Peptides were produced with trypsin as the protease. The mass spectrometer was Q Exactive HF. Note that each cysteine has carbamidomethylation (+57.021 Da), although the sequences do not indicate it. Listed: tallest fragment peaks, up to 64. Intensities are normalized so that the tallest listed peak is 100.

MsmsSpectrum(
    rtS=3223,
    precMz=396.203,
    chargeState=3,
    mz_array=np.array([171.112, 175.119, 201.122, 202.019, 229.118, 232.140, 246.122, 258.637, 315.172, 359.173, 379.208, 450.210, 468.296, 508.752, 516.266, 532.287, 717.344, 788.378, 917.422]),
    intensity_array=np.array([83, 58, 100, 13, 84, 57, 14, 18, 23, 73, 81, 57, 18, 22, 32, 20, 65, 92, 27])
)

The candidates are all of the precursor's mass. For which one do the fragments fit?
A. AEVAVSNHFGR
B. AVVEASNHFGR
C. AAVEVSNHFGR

Choice B, AVVEASNHFGR.

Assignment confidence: high
Assigned peaks: 171.112 -> b2; 175.119 -> y1; 201.122 -> internal VE-CO; 229.118 -> internal VE; 232.140 -> y2; 258.637 -> y4 2+; 359.173 -> y6 2+; 379.208 -> y3; 450.210 -> y8-H2O 2+; 508.752 -> y9 2+; 516.266 -> y4; 717.344 -> y6; 788.378 -> y7; 917.422 -> y8